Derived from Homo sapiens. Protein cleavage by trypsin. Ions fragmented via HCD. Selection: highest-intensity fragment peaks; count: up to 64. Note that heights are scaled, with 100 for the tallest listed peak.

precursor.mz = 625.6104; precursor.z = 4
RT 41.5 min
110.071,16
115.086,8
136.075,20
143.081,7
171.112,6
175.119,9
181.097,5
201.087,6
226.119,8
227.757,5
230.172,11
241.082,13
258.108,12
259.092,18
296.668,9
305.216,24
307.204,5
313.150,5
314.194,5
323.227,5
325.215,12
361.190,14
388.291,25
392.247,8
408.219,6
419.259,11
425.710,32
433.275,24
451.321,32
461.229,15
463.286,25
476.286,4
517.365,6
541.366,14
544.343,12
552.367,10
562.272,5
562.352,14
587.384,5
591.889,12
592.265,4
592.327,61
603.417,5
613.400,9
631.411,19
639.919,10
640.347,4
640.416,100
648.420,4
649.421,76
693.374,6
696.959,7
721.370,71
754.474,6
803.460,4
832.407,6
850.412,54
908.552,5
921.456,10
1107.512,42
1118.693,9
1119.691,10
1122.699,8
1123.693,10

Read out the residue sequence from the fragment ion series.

The precursor ion (m/z 625.6104, charge 4+) has a neutral mass of 2498.412 Da.

The y ladder begins at 19.018 (water plus a proton) and is read from the C-terminus:
y1 451.321: +432.303 = K(+304.21)
y2 552.367: +101.046 = T
y3 649.421: +97.054 = P
Remainder from the last y ion to MH+: 1850.00 = a gap of unknown composition

From a start of one proton (1.007), the b ions read from the N-terminal end:
b1 392.247: +391.240 = S with the terminal +304.21
b2 463.286: +71.039 = A
b3 592.327: +129.041 = E
b4 721.370: +129.043 = E
b5 850.412: +129.042 = E
b6 921.456: +71.044 = A
b8 1107.512: +186.056 = tentatively A + D, or E + G, order unknown

b 1107.512 plus y 649.421 differs from the neutral mass plus two protons by 743.49 = a gap of unknown composition

Sequence with mass gaps: [TMTpro]-SAEEEA(186.056 Da)(743.49 Da)PTK[TMTpro].

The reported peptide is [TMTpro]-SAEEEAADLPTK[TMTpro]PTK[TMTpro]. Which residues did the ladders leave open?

The gap of 186.056 is AD, calculated 186.064.
The gap of 743.49 is LPTK[TMTpro], calculated 743.487.
The whole peptide comes to 2498.405 Da, against 2498.412 measured.

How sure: 99%
Fragment annotation: 451.32 is y1, 552.37 is y2, 649.42 is y3, 325.22 is y3²⁺, 541.37 is y4²⁺, 591.89 is y5²⁺, 640.42 is y6²⁺, 696.96 is y7²⁺, 754.47 is y8²⁺, 392.25 is b1, 463.29 is b2, 592.33 is b3, 721.37 is b4, 850.41 is b5, 921.46 is b6, 1107.51 is b8, 631.41 is y3-H2O, 832.41 is b5-H2O, 693.37 is a4, 115.09 is internal AA-CO, 143.08 is internal AA, 201.09 is internal AE, 241.08 is internal EE-H2O, 258.11 is internal AAD, 259.09 is internal EE, 305.22 is cleaved tag